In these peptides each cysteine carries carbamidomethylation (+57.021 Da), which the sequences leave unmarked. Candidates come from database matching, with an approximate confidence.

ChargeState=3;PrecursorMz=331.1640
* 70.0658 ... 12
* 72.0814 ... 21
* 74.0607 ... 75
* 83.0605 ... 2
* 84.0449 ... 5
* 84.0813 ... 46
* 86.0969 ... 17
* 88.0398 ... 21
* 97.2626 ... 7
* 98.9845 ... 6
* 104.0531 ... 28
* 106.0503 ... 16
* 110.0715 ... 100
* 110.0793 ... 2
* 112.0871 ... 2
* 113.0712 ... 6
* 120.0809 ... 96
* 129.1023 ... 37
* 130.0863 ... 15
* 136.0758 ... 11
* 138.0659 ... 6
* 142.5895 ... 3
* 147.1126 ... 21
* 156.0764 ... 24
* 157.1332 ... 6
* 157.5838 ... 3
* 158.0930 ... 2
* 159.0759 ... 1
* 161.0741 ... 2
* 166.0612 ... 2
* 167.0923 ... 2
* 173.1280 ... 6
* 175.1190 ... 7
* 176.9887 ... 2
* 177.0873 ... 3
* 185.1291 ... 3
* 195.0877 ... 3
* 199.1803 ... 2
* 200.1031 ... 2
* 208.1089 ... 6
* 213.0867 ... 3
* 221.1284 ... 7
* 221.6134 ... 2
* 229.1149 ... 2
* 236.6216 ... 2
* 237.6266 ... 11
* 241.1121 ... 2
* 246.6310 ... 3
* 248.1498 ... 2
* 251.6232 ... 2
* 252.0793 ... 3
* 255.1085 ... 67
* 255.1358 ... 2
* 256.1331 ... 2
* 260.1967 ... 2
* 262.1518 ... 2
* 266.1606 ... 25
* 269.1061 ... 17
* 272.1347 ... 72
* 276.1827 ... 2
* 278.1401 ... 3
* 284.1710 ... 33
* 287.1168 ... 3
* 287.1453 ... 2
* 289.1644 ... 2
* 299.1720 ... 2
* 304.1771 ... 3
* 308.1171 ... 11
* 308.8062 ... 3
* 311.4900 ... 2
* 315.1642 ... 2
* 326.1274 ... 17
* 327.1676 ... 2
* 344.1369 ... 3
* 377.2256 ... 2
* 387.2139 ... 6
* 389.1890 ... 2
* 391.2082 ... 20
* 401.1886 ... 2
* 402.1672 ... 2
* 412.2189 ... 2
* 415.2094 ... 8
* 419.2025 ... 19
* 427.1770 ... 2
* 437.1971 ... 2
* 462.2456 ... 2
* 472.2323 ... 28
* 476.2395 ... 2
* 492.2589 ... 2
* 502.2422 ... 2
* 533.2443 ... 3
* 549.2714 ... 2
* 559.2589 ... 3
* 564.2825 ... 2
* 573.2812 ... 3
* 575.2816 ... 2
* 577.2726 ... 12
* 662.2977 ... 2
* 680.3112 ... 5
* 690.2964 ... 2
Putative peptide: DRFTGMHK
ID confidence: 0.99
Mods: none
Molecular formula: C42H66N14O12S
Theoretical neutral mass: 990.4705 Da
Matched intensity: 74%
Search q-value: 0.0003
Protein's organism: Homo sapiens
Measured neutral mass: 990.470 Da
Peaks accounted for: [(74.0607, "y1^2"), (84.0813, "immonium K-17"), (88.0398, "a1"), (104.0531, "immonium M"), (110.0715, "immonium H"), (112.0871, "immonium R-17"), (120.0809, "immonium F"), (129.1023, "y1-18"), (130.0863, "y1-17"), (142.5895, "y2^2"), (147.1126, "y1"), (159.0759, "TG internal"), (208.1089, "y3^2"), (236.6216, "y4^2"), (241.1121, "MH-28 internal"), (251.6232, "b4-18^2"), (255.1085, "b2-17"), (266.1606, "y2-18"), (269.1061, "MH internal"), (272.1347, "b2"), (276.1827, "RF-28 internal"), (278.1401, "y5-18^2"), (284.1710, "y2"), (287.1453, "y5^2"), (304.1771, "RF internal"), (326.1274, "GMH internal"), (391.2082, "a3"), (401.1886, "b3-18"), (415.2094, "y3"), (419.2025, "b3"), (427.1770, "TGMH internal"), (462.2456, "RFTG internal"), (472.2323, "y4"), (502.2422, "b4-18"), (559.2589, "b5-18"), (573.2812, "y5"), (577.2726, "b5"), (690.2964, "b6-18")]

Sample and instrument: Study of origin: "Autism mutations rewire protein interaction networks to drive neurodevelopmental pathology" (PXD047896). Source organism: Homo sapiens. Experimental condition: method: Orbitrap Fusion Lumos, label-free. The sample was digested using trypsin. Fragmentation: HCD.